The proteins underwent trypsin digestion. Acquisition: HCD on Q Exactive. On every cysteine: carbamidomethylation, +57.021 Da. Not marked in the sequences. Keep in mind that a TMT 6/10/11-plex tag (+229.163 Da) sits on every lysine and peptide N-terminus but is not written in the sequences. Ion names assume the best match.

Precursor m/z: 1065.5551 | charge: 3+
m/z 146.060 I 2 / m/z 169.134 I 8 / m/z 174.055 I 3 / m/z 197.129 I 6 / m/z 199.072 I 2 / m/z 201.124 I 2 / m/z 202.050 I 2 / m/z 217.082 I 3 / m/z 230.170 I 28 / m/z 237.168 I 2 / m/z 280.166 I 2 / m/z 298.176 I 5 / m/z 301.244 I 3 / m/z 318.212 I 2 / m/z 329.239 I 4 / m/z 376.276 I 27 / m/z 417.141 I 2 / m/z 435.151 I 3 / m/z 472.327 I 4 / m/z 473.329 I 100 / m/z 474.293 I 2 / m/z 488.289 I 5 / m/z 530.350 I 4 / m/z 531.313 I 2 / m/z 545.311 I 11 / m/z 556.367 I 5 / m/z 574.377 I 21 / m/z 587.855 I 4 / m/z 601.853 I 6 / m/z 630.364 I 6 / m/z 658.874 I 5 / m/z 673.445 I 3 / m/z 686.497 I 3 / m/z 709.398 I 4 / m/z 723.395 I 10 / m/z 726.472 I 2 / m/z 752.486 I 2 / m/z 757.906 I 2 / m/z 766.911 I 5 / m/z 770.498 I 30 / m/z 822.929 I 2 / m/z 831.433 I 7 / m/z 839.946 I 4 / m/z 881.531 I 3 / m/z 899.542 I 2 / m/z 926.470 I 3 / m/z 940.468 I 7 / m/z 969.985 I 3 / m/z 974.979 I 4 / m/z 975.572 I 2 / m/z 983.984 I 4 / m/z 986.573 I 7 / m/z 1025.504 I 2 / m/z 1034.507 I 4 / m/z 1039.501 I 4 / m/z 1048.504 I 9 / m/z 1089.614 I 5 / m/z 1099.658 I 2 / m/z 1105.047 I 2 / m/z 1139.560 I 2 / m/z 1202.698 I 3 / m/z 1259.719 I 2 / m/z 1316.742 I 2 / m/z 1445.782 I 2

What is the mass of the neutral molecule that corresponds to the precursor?
Neutral mass: 3193.643 Da; formula: (m/z − 1.00728) × 3.

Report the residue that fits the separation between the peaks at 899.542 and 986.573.
Taking the difference yields 87.031, in agreement with serine (S), residue mass 87.032.

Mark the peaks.
376.276: y1 | 473.329: y2 | 237.168: y2^2+ | 574.377: y3 | 673.445: y4 | 770.498: y5 | 899.542: y6 | 986.573: y7 | 1099.658: y8 | 329.239: b1 | 686.497: b2 | 975.572: b4 | 488.289: b4^2+ | 1089.614: b5 | 545.311: b5^2+ | 1202.698: b6 | 601.853: b6^2+ | 1259.719: b7 | 630.364: b7^2+ | 1316.742: b8 | 658.874: b8^2+ | 1445.782: b9 | 723.395: b9^2+ | 766.911: b10^2+ | 831.433: b11^2+ | 940.468: b12^2+ | 983.984: b13^2+ | 1048.504: b14^2+ | 1105.047: b15^2+ | 556.367: y3-H2O | 752.486: y5-H2O | 881.531: y6-H2O | 757.906: b10-H2O^2+ | 974.979: b13-H2O^2+ | 1039.501: b14-H2O^2+ | 1139.560: b16-H2O^2+ | 301.244: a1 | 169.134: int(PV-CO) | 197.129: int(PV) | 199.072: int(ES-H2O) | 201.124: int(IS) | 217.082: int(ES) | 280.166: int(PVT-H2O) | 298.176: int(PVT) | 417.141: int(SEW[+31.9898]-H2O) | 435.151: int(SEW[+31.9898]) | 230.170: intact tag

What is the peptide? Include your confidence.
{"VKCENLGGESEW[+31.9898]SEISEPVTPK": "good"}

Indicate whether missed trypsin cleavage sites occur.
The peptide has 1, after K2.

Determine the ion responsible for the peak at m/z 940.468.
At m/z 940.468 the ion is b12^2+, which denotes the first 12 residues (VKCENLGGESEW), charge 2+.